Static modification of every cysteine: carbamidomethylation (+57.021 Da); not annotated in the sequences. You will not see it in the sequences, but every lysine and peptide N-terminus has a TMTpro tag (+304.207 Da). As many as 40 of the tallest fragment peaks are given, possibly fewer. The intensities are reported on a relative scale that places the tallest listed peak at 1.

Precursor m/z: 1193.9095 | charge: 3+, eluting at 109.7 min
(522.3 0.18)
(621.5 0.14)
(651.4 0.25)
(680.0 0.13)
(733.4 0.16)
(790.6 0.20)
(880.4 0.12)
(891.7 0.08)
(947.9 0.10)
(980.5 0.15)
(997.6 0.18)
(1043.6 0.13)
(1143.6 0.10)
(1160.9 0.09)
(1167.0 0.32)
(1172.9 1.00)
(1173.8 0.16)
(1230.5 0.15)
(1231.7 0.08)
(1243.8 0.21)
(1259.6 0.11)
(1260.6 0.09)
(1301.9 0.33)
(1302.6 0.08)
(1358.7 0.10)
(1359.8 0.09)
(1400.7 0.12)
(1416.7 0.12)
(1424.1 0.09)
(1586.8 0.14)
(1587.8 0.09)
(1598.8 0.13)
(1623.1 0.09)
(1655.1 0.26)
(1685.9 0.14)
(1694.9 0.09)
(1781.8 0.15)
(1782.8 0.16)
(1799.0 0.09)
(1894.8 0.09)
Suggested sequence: SLIDM(+15.99)YSEVLDVLSDYDASYNTQDHLPR (0.99)
Chemical formula: C150[13C]7H240N36[15N]2O55S
Calculated monoisotopic mass: 3578.7047 Da
Backbone bonds with an ion: 16 of 27
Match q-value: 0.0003
Protein match: Dynamin-like GTPase OPA1, mitochondrial (OPA1, O60313)
Precursor neutral mass: 3578.707 Da
Order not shown by the fragments: S1-D4, S7-E8, L10-D11, S14-D15, N21-D24, H25-L26, P27-R28
Interpreted peaks:
522.3 y4
651.4 y11^2
680.0 b9^2
733.4 b4
790.6 y13^2
880.4 b5
891.7 y15^2
947.9 y16^2
980.5 y8
997.6 y17^2
1043.6 b6
1143.6 y9
1160.9 y20^2
1167.0 b18-18^2
1230.5 y10
1259.6 b8
1260.6 b8 iso1
1358.7 b9
1359.8 b9 iso1
1416.7 y12
1424.1 y24^2
1586.8 b11
1587.8 b11 iso1
1655.1 b26^2
1685.9 b12
1781.8 y15
1782.8 y15 iso1
1799.0 b13
1894.8 y16

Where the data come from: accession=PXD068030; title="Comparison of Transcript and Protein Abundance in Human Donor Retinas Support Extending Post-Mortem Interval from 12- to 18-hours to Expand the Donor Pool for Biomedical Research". Sample organism: Homo sapiens. Sample conditions: material: retina (macular punch inferior to fovea); mixed in multiplex: post-mortem interval 12 h and 18 h, 7 donors; fraction: high pH fraction 26% acetonitrile. Proteins were subjected to digestion with trypsin. The fragmentation method was CID, and the measurements were made on Orbitrap Eclipse. Fragment tolerance: 0.5 m/z.